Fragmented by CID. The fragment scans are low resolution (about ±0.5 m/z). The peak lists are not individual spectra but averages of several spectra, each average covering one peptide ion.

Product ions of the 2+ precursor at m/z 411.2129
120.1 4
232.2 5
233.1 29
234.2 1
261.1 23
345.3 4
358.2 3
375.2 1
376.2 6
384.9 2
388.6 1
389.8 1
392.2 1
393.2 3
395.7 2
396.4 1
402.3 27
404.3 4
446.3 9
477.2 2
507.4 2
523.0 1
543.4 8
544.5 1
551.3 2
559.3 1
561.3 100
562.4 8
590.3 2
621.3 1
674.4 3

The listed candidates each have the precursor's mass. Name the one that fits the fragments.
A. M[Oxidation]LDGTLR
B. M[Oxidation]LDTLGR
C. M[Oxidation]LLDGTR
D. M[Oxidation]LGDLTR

Candidate B. Match counts for b and y ions: 5 for A, 9 for B, 3 for C and 3 for D.

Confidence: 99%
Peak annotations: y2 232.2, y3 345.3, y4 446.3, y5 561.3, y6 674.4, b2 261.1, b3 376.2, b4 477.2, b5 590.3, y5-H2O 543.4, b3-H2O 358.2, a1 120.1, a2 233.1, precursor-H2O^2+ 402.3, y5-H2O isotope 544.5